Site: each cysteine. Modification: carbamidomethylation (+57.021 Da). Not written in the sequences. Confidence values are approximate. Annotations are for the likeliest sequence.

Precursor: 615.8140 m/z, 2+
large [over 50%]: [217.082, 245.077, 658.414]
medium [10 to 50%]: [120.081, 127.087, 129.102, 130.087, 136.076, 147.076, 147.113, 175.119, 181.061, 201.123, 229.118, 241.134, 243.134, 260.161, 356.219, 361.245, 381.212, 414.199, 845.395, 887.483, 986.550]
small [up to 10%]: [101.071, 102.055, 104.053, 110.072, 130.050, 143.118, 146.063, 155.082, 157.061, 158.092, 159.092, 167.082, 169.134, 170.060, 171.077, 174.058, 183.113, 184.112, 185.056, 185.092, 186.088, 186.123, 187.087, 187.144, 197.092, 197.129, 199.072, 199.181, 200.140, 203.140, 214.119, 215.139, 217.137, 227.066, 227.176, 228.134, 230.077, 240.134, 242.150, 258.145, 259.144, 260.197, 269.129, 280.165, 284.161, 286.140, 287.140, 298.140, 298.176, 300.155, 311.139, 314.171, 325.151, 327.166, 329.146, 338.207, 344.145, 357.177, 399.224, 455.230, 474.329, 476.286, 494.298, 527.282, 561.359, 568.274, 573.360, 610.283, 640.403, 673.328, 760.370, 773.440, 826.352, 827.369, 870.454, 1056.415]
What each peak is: immonium E (102.06), y1-H2O+ (129.10), y1-NH3+ (130.09), y1+ (147.11), a2+ (217.08), b2-H2O+ (227.07), b2+ (245.08), y2+ (260.20), internal PSL-H2O (280.17), internal PSL (298.18), internal VND (329.15), b3+ (344.15), y3+ (361.25), internal PSLT (399.22), y4+ (474.33), y5+ (561.36), y6-H2O+ (640.40), y6+ (658.41), y7+ (773.44), y8-NH3+ (870.45), y8+ (887.48), y9+ (986.55)
Candidate sequences:
#1 DEVNDPSLTIK, probability 99%
Modified residues: none
Calculated monoisotopic mass: 1229.6139 Da
Mass error: -0.4 ppm
Intensity explained: 44%
Cleavages seen: 9 of 10
From protein: Cytochrome c oxidase subunit 2 (MT-CO2, P00403)
Location: 88-98
Protein's organism: Homo sapiens
Order not shown by the fragments: D1-E2

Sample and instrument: Derived from Homo sapiens. The digesting enzyme was trypsin. Acquisition details: instrument Q Exactive HF, fragmentation HCD.